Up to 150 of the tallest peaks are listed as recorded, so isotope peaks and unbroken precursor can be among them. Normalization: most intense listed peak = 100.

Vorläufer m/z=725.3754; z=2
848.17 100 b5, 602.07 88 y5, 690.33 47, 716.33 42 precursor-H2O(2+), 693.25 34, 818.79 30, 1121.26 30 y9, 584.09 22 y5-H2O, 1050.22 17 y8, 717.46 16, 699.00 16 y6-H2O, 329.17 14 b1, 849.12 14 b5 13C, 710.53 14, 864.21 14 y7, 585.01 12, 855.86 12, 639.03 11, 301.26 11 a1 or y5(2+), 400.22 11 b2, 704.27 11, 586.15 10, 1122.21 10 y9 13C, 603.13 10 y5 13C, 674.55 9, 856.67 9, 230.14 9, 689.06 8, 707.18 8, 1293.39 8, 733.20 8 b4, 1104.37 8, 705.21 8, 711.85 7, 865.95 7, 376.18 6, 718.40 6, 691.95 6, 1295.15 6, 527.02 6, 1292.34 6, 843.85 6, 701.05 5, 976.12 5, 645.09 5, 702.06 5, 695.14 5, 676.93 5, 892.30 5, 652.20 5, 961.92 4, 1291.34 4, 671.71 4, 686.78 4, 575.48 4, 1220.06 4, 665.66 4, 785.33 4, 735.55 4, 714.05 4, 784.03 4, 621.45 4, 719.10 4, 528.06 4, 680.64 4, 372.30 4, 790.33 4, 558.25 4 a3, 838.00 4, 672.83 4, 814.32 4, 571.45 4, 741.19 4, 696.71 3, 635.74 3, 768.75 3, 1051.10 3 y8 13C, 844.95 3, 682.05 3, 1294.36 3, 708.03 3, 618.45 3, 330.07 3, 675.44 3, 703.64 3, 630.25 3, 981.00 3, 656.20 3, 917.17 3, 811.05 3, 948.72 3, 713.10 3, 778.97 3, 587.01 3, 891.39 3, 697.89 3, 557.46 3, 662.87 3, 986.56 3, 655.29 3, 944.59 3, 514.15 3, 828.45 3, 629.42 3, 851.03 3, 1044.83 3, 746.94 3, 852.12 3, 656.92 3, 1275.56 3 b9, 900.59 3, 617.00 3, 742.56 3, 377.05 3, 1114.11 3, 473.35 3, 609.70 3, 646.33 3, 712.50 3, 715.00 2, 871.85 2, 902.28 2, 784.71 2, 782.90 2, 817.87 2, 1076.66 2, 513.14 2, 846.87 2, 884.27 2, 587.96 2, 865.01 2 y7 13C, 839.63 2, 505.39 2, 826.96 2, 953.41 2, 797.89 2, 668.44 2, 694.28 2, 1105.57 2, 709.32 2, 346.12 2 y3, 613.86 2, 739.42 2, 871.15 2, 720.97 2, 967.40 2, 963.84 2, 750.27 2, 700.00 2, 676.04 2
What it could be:
  [TMT6plex]-VAWFDQQNGR: confident, 99%
Modifications: a TMT 6/10/11-plex tag on the N-terminus | Elemental formula: C62[13C]4H97N18[15N]O18 | Intensity explained: 40% | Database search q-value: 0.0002 | Precursor neutral mass: 1448.736 Da | Order not fixed by the main ion series: N8-G9

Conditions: Material from Mus musculus was analysed. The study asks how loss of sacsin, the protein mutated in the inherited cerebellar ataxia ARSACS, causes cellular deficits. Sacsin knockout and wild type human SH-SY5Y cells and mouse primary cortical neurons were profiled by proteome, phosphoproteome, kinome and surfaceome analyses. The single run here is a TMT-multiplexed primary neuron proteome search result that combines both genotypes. The digest was prepared with trypsin. The technique used to fragment the peptides was CID. Fragment m/z values are accurate only to about 0.5.